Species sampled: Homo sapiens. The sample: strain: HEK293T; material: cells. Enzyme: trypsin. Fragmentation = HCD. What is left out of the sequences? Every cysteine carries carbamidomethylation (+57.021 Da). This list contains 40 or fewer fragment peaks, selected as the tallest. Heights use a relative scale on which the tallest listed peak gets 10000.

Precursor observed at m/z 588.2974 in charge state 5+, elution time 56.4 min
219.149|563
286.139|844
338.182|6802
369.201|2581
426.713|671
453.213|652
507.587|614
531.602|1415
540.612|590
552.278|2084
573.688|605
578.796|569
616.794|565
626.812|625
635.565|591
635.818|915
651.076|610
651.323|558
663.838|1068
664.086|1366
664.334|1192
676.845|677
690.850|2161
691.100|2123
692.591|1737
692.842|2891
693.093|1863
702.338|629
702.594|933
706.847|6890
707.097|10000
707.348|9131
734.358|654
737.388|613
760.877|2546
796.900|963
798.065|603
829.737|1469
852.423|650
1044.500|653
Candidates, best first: {"LGDIM[Oxidation]GVKKEEEPDKAVTEDGKVDYR": 0.90}
Mods: oxidation on M5; Monoisotopic mass: 2936.4437 Da; Precursor mass error: +2.3 ppm; Cleavages seen: 10 of 25; Protein match: Pre-mRNA-splicing factor ATP-dependent RNA helicase PRP16 (DHX38, Q92620); Protein positions: 475-500; Organism: Homo sapiens; Neutral mass: 2936.451 Da; Order taken from the database: L1-D3, I4-M5, G6-E12, P13-D14, A16-E19, G21-K22, Y25-R26
Explained peaks:
286.139: b3
338.182: y2
369.201: y6^2
426.713: y7^2
453.213: y3
531.602: y14^3
552.278: y4
626.812: y11^2
664.334: b12-H2O^2
690.850: y12^2
734.358: b20^3
737.388: y6
796.900: y14^2
798.065: y21^3
852.423: y7